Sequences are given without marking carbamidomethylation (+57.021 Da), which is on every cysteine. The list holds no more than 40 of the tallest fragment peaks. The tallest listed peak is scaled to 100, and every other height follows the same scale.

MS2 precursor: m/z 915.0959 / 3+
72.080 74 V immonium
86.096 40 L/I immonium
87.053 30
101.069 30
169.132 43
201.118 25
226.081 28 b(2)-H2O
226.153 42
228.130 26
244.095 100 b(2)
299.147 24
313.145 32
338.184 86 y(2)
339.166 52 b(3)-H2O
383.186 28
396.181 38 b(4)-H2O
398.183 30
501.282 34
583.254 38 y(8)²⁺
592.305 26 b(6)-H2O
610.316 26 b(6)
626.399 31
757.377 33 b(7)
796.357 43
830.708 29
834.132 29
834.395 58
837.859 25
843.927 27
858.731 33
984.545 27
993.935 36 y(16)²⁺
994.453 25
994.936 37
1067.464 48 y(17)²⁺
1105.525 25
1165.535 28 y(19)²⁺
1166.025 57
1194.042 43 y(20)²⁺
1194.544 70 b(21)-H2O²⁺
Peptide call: ENIGPVFGNTVFSTDYPWHEDYR
How sure: fairly high, 90%
Close rivals: none close
Modifications: none; Chemical formula: C126H171N31O39; Mass error: +11.2 ppm; Explained intensity: 49%; Bond coverage: 7 of 22; Precursor neutral mass: 2742.266 Da

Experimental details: The sample comes from Haloferax mediterranei ATCC 33500. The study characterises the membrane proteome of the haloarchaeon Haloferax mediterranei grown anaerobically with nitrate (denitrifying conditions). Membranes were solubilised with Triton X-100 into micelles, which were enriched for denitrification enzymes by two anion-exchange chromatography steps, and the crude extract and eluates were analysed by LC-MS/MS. The sample: strain: R-4 (ATCC 33500); material: membrane fraction (detergent micelles); genotype: wild type; treatment: anaerobic with 50 mM nitrate (denitrifying); time: 6 days anaerobic incubation; medium: 20% salt water with 0.5% yeast extract; extract: Triton X-100 solubilised membrane proteins; method: reversed-phase peptide LC, positive ESI QTOF, Auto MS/MS. Enzyme: trypsin. Fragmentation by CID.